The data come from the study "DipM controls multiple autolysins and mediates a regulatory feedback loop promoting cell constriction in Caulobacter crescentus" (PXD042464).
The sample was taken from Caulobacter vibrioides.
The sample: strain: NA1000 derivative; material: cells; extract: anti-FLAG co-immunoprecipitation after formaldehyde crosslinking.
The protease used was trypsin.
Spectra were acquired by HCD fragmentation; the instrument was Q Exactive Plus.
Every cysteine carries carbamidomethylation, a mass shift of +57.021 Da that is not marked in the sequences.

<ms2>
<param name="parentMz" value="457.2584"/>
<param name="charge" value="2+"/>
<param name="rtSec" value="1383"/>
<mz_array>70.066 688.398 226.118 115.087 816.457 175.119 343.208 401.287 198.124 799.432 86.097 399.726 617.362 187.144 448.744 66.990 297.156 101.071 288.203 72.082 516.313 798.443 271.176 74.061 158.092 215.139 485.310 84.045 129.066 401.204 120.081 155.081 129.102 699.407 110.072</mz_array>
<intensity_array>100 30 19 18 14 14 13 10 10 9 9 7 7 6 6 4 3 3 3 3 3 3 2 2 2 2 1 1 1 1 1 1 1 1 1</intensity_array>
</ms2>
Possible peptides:
1) PQATDLIR (confidence 99%)
Molecular formula: C39H68N12O13; Mass error: -0.7 ppm; Backbone bonds with an ion: 7 of 7; Protein match: Soluble lytic murein transglycosylase SdpA (sdpA, A0A0H3C7P1); Precursor neutral mass: 912.502 Da; Peptide ends: one end was not made by the enzyme
Fragment assignments: [(175.119, "y1"), (288.203, "y2"), (401.287, "y3"), (516.313, "y4"), (617.362, "y5"), (688.398, "y6"), (816.457, "y7"), (226.118, "b2"), (297.156, "b3"), (158.092, "y1-NH3"), (271.176, "y2-NH3"), (798.443, "y7-H2O"), (799.432, "y7-NH3"), (399.726, "y7-H2O++"), (198.124, "a2"), (448.744, "prec-NH3++"), (401.204, "int ATDL"), (70.066, "imm(P)"), (74.061, "imm(T)"), (84.045, "imm(Q-NH3)"), (86.097, "imm(L/I)"), (101.071, "imm(Q)")]